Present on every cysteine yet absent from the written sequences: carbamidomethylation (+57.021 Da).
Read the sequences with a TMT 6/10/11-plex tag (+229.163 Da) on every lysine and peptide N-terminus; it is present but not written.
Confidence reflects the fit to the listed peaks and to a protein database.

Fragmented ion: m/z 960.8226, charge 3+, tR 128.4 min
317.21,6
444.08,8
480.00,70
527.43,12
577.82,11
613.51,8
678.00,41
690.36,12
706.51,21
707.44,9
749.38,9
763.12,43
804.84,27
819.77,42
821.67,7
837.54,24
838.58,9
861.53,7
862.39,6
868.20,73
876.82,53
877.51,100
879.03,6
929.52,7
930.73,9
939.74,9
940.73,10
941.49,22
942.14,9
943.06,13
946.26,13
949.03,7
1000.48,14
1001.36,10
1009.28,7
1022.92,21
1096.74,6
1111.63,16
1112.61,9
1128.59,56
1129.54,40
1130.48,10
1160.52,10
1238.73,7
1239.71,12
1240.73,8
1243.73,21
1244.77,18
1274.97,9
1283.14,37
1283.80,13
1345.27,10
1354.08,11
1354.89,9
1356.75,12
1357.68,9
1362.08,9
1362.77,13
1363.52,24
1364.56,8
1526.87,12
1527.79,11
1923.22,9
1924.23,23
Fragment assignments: 690.36 (y6) | 837.54 (y7 +F) | 1000.48 (y8 +Y) | 1128.59 (y9 +Q) | 1243.73 (y10 +D) | 1356.75 (y11 +L) | 1526.87 (y13 +GL) | 1923.22 (y17) | 317.21 (b1 +S) | 527.43 (b3 +PL) | 480.00 (b6^2 +CRD) | 577.82 (b8^2 +PV) | 613.51 (b9^2 +A) | 678.00 (b10^2 +E) | 706.51 (b11^2 +G) | 763.12 (b12^2 +L) | 819.77 (b13^2 +L) | 876.82 (b14^2 +D) | 1022.92 (b16^2 +QY) | 1160.52 (b18^2 +FQ) | 1274.97 (b20^2 +QT) | 1354.08 (b22^2 +SA) | 1111.63 (y9-17) | 868.20 (b14-18^2) | 941.49 (b6-17 or b15^2) | 838.58 (y7 13C) | 1001.36 (y8 13C) | 1112.61 (y9-17 13C) | 1129.54 (y9 13C) | 1244.77 (y10 13C) | 1357.68 (y11 13C) | 1527.79 (y13 13C)
Possible peptides:
* SPLCRDPVAEGLLDQYFQQTSAR - secure, 99%
Formula: C122[13C]4H199N34[15N]O40S
Monoisotopic mass: 2879.4439 Da
Precursor mass error: +0.7 ppm
Intensity explained: 62%
Bond coverage: 16 of 22
Taxon: Paratrimastix pyriformis
Order not fixed by the main ion series: P2-L3, C4-D6, P7-V8, Q19-T20, S21-A22

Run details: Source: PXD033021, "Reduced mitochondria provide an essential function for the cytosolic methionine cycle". The material is from Paratrimastix pyriformis. Sample conditions: material: cells; tmt channels: differential centrifugation subcellular fractions (LOPIT). Protease used: trypsin. Peptides were fragmented with CID and the spectra were recorded on Orbitrap Fusion. Fragments were measured at unit resolution, so match them within 0.5 m/z.